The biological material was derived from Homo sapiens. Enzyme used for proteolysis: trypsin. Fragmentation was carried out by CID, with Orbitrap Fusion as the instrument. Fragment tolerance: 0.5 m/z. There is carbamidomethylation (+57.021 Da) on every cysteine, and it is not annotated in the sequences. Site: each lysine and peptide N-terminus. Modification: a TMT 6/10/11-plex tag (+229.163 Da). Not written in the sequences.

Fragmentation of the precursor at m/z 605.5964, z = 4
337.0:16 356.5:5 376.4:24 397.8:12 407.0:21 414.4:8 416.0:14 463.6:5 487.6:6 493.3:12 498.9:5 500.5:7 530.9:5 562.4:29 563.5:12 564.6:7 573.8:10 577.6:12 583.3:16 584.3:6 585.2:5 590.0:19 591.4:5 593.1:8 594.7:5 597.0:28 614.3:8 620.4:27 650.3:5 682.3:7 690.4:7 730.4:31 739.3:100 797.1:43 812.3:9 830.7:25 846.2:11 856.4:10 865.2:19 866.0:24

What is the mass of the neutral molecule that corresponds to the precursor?
2418.356 Da [(m/z − 1.00728) × 4].

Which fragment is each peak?
376.4	y1
414.4	y4 2+
416.0	b6 2+
493.3	y10 3+
500.5	b3
530.9	y11 3+
562.4	y2
563.5	y2 iso1
583.3	b4-H2O
620.4	b15 3+
739.3	y10 2+ or b12 2+
797.1	b13 2+
830.7	b6
846.2	y12 2+

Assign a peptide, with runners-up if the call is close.
NVGTQTLPARPLDHQWK
ID confidence: high, 99%